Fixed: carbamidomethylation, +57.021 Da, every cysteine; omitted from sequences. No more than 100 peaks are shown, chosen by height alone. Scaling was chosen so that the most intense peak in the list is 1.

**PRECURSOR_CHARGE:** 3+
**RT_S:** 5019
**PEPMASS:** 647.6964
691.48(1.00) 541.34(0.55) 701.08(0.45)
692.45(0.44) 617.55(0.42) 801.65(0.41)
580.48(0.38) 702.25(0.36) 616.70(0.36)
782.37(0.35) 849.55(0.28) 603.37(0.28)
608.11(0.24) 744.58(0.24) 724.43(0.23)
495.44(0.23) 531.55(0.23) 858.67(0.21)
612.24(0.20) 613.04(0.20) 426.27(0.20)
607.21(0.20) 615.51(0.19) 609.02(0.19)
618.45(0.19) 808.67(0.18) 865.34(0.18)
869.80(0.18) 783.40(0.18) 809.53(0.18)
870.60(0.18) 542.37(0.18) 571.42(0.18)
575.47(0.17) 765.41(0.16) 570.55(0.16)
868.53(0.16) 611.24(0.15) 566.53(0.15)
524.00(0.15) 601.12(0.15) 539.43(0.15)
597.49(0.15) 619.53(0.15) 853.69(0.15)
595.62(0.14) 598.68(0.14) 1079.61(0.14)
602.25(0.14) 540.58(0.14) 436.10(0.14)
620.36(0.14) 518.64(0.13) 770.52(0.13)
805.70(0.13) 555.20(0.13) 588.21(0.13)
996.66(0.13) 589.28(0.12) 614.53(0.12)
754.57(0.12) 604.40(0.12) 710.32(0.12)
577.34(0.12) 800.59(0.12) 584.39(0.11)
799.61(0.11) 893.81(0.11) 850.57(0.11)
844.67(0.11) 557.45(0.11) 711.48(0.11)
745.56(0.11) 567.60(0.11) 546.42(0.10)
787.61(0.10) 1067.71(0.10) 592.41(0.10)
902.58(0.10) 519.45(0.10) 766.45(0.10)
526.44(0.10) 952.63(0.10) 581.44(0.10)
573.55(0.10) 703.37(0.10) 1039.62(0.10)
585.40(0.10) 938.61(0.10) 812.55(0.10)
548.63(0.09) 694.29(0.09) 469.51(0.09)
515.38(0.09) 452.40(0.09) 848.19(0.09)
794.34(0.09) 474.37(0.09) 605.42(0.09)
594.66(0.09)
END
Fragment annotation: y5 (541.34), y7 +QI (782.37), y9 +GI (952.63), y10 +S (1039.62), b6 (592.41), b7 +V (691.48), b9 +PN (902.58), b11++ +SG (524.00), b12++ +I (580.48), b14++ +QI (701.08), b15++ +S (744.58), b16++ +Q (808.67), b17++ +L (865.34), b18++ +G (893.81), b5 or b10++ (495.44), y5 isotope (542.37), b7 isotope (692.45), y7 isotope (783.40)
Call: AGRPIPVPNSGIQISQLGH, probability 0.99
PTMs: none
Elemental formula: C85H141N27O25
Precursor mass error: +4.2 ppm
Matched intensity: 29%
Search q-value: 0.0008
Peptide ends: one end was not made by the enzyme
Order not shown by the fragments: A1-P6, P8-N9, Q13-I14

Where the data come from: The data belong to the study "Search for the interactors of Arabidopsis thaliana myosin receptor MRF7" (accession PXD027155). Species sampled: Arabidopsis thaliana. Co-immunoprecipitation study to identify binding partners of the Arabidopsis myosin receptor MRF7 and of its truncated form lacking the N-terminal DUF593 domain. Seedlings stably overexpressing GFP-MRF7 or GFP-ΔMRF7 and wild-type Col-0 seedlings were subjected to GFP-Trap pull-down, and the bound proteins were analysed by LC-MS with two repeats per line. Sample details: strain: Col-0; material: whole seedlings; genotype: overexpression of GFP-MRF7; treatment: GFP-Trap pull-down; time: 2 weeks; medium: half-strength MS agar; extract: GFP-Trap co-immunoprecipitate, in-gel trypsin digest. Protein digestion was performed with trypsin. How were the spectra acquired? On LTQ Orbitrap Velos, using CID. Fragment masses are of low resolution, good to about 0.5 m/z.